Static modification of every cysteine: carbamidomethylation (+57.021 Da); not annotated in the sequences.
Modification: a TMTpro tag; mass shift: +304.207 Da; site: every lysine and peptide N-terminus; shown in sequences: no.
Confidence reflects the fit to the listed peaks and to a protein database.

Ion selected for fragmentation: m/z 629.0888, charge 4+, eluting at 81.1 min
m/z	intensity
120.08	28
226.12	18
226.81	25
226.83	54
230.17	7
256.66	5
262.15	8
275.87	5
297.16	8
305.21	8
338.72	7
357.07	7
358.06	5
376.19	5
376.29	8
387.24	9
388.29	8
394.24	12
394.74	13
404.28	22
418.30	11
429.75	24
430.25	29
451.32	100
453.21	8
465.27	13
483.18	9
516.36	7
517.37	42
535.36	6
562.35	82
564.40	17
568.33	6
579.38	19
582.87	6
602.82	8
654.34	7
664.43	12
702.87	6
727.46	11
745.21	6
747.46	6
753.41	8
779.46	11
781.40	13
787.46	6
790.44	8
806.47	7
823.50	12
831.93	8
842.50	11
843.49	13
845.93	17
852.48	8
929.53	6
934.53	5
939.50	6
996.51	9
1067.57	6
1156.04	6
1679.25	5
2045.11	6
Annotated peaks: y1 at 451.32; y2 at 579.38; y4 at 823.50; y6 at 1067.57; y7++ at 602.82; y9++ at 702.87; b1 at 404.28; b2 at 517.37; b3 at 664.43; b4 at 779.46; b5 at 939.50; b6 at 996.51; b11++ at 781.40; b12++ at 845.93; y2-NH3 at 562.35; y4-NH3 at 806.47; y5-H2O at 934.53; a1 at 376.29; internal LFD at 376.19; internal VTHD at 453.21; internal THDE at 483.18; imm F at 120.08; intact tag at 305.21
Match: VLFDCGLVTHDEPFQK
Probability correct: 0.99
Other possibilities: n/a
Elemental formula: C102[13C]14H179N23[15N]4O32S
Calculated mass: 2512.3281 Da
Mass error: -0.8 ppm
Bonds covered: 13 of 15
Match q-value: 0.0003
From protein: Leucine--tRNA ligase (leuS, Q6MQU3)
Taxon: Bdellovibrio bacteriovorus
Measured neutral mass: 2512.326 Da
Order not fixed by the main ion series: V8-T9, P13-F14

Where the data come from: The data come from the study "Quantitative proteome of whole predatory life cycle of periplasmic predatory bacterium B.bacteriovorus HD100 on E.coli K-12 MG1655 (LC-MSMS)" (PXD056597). The sample analysed here came from Bdellovibrio bacteriovorus HD100. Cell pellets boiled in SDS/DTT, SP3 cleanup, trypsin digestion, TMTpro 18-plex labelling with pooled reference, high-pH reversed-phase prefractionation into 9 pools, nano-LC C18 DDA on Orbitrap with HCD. Sample conditions: strain: HD100 and K-12 MG1655; material: cell pellet; genotype: wild type; medium: Ca/HEPES buffer. Proteolysis: trypsin. Measured on Orbitrap Fusion Lumos.